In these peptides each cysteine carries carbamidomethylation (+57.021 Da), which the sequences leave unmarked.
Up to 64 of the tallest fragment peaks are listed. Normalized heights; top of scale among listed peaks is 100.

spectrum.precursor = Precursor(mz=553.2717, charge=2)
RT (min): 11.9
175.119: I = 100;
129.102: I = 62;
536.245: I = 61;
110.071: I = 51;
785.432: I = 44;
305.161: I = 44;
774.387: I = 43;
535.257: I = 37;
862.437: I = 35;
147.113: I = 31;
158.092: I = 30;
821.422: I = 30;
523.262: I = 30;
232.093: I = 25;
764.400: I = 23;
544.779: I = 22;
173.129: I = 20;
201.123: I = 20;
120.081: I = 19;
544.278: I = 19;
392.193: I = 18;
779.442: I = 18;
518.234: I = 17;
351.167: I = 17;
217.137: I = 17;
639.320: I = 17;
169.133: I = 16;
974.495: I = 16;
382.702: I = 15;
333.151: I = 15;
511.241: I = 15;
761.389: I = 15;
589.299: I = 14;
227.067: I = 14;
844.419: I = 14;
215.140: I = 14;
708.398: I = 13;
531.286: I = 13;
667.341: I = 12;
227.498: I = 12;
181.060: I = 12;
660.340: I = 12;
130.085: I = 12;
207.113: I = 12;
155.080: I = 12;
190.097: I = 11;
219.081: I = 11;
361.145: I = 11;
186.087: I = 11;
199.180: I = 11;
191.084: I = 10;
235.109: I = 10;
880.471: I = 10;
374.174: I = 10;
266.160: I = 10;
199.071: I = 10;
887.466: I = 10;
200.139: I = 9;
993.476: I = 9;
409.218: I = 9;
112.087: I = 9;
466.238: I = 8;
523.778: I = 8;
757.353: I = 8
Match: MSLGQQQSAR, high
PTMs: none
Chemical formula: C43H76N16O16S
Monoisotopic mass: 1104.5346 Da
Mass error: -5.2 ppm
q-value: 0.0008
Precursor neutral mass: 1104.529 Da
Residues whose order the peaks leave open: G4-Q5, Q6-A9
Fragment ions: 112.087 imm(R-NH3), 158.092 y1-NH3, 175.119 y1, 191.084 a2, 219.081 b2, 544.278 parent-H2O++, 544.779 parent-H2O++ M+1, 589.299 y5, 757.353 y7-NH3, 774.387 y7, 887.466 y8, 974.495 y9
Probable co-eluting peptide: LMTTGNNTVR (2+, m/z 553.78): 660.340 y6, 761.389 y7, 862.437 y8, 993.476 y9

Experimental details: Species: Bos taurus. The protease used was trypsin. The peptide ions were fragmented by HCD; the mass spectrometer was Q Exactive HF.